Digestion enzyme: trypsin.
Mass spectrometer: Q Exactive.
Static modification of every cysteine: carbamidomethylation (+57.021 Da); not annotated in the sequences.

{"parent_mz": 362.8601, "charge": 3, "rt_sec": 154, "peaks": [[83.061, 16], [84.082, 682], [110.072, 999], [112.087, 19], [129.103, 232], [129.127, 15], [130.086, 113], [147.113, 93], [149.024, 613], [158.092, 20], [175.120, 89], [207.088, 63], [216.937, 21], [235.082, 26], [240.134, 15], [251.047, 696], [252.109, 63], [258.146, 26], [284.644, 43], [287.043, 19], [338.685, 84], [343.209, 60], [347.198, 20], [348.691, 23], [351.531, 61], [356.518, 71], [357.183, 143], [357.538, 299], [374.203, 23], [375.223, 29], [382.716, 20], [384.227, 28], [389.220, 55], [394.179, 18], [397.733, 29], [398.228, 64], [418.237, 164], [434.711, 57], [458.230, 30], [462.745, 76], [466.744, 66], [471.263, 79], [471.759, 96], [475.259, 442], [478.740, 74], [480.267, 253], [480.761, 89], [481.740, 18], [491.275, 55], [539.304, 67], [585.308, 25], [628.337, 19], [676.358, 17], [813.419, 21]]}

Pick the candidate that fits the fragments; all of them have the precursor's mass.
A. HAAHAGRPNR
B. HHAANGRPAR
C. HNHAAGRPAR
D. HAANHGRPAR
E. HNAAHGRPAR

Answer: E

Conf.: firm
Explained peaks: 110.072 is immonium H, 112.087 is immonium R-NH3, 158.092 is y1-NH3, 175.120 is y1, 235.082 is b2-NH3, 252.109 is b2, 338.685 is y6-NH3²⁺, 343.209 is y3, 347.198 is y6²⁺, 357.183 is p-NH3³⁺, 374.203 is y7-NH3²⁺, 382.716 is y7²⁺, 394.179 is b4, 418.237 is y8²⁺, 466.744 is y9-NH3²⁺, 475.259 is y9²⁺, 539.304 is y5-NH3, 676.358 is y6-NH3